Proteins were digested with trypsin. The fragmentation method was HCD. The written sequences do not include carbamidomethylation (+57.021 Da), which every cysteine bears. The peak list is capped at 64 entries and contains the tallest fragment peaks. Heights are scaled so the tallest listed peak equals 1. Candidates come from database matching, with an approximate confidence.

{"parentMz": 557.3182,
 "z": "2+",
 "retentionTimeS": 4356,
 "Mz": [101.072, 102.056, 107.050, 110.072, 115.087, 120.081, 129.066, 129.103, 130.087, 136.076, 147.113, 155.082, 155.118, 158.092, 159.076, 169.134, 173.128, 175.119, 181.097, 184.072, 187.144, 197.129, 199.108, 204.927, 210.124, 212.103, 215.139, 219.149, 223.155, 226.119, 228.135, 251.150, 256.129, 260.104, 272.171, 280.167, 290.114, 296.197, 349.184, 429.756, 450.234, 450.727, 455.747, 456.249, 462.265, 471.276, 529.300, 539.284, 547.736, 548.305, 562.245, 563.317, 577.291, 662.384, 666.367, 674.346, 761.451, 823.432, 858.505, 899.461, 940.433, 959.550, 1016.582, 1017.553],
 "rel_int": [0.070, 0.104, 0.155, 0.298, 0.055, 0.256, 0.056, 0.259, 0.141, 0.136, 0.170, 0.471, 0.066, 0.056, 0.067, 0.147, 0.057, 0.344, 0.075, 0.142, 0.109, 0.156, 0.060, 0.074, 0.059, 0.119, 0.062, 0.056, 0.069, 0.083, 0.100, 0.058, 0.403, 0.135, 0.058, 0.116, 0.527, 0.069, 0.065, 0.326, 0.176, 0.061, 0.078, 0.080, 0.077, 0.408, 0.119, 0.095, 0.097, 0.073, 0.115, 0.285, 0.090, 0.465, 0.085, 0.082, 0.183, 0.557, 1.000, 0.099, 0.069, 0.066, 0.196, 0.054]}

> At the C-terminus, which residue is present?
It is arginine (R).

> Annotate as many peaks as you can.
175.119 → y1 +R
349.184 → y3 +SS
462.265 → y4 +L
563.317 → y5 +T
662.384 → y6 +V
761.451 → y7 +V
858.505 → y8 +P
429.756 → y8^2+
959.550 → y9 +T
1016.582 → y10 +G
155.082 → b2 +PG
256.129 → b3 +T
158.092 → y1-NH3
471.276 → y9-H2O^2+
228.135 → a3
159.076 → internal-GT
169.134 → internal-PV-CO
181.097 → internal-TP-H2O
187.144 → internal-TL-CO
197.129 → internal-PV
199.108 → internal-TP
215.139 → internal-TL
296.197 → internal-PVV

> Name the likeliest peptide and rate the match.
{"PGTPVVTLSSR": "very high"}